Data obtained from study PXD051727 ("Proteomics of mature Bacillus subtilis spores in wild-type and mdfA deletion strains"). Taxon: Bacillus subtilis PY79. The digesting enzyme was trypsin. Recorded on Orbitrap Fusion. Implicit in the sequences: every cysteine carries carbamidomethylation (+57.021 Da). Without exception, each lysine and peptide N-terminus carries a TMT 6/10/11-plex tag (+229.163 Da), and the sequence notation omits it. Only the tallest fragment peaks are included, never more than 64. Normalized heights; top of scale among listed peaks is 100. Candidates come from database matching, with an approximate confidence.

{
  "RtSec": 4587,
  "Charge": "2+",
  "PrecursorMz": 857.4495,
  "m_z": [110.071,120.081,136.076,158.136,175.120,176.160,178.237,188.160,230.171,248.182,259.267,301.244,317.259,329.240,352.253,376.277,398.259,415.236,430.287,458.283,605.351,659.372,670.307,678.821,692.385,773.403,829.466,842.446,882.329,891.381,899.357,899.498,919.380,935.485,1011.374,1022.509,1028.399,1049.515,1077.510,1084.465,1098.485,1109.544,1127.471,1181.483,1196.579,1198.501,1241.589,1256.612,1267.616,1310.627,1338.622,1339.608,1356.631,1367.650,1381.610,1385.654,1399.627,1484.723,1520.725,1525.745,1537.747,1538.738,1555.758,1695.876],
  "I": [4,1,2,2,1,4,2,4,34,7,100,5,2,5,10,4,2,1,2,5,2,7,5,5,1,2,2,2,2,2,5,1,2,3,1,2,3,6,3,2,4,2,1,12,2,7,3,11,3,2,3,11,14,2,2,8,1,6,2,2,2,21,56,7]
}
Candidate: VEFSSFEFNK, carrying a sodium ion in place of a proton (+21.982 Da) at an undetermined site [uncertain, 40%]
Neutral mass: 1712.884 Da
Fragment annotation:
imm F: 120.081
intact tag: 230.171
a1+: 301.244
b1+: 329.240
y1+: 376.277
a2+: 430.287
b2+: 458.283
b3+: 605.351
b4+: 692.385
y5+: 935.485
y6+: 1022.509
a7+: 1049.515
b7+: 1077.510
y7+: 1109.544
y8+: 1256.612
a9+: 1310.627
b9+: 1338.622
y9-H2O+: 1367.650
y9+: 1385.654